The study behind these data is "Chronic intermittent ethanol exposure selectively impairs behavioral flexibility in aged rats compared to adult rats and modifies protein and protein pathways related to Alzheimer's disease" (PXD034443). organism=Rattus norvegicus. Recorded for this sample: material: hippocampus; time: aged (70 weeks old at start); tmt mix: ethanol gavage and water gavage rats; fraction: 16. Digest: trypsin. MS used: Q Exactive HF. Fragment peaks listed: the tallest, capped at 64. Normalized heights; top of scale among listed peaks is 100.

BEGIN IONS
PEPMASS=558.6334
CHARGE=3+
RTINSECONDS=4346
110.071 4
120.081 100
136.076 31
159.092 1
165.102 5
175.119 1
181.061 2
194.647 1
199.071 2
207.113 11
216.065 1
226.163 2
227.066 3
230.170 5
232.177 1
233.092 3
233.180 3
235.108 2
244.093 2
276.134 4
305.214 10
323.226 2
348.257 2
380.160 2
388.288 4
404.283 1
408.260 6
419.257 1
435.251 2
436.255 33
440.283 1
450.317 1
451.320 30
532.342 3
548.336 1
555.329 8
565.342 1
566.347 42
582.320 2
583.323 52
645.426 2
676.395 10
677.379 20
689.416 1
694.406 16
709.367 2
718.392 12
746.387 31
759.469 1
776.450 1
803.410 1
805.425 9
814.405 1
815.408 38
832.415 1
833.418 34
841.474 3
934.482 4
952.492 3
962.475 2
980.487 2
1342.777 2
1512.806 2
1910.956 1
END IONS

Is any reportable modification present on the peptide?
Yes. Modification list: a TMTpro tag on the N-terminus and a TMTpro tag on K8.

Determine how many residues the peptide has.
Number of residues: 8.

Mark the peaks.
* 451.320 = y1 +K(tmtpro)
* 226.163 = y1(2+)
* 566.347 = y2 +D
* 694.406 = y3 +Q
* 841.474 = y4 +F
* 436.255 = b1 +(tmtpro)-M
* 583.323 = b2 +F
* 746.387 = b3 +Y
* 833.418 = b4 +S
* 980.487 = b5 +F
* 548.336 = y2-H2O
* 676.395 = y3-H2O
* 677.379 = y3-NH3
* 815.408 = b4-H2O
* 962.475 = b5-H2O
* 408.260 = a1
* 555.329 = a2
* 718.392 = a3
* 805.425 = a4
* 952.492 = a5
* 207.113 = SF-CO internal
* 235.108 = SF internal
* 244.093 = QD internal
* 276.134 = FQ internal
* 120.081 = imm F
* 136.076 = imm Y
* 305.214 = intact tag

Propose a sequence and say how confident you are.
{"(tmtpro)-MFYSFQDK(tmtpro)": "99%"}

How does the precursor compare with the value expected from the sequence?
Expected m/z 558.6333; deviation +0.2 ppm.

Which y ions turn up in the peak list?
y1, y2, y3 and y4.

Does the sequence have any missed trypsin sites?
The peptide contains none.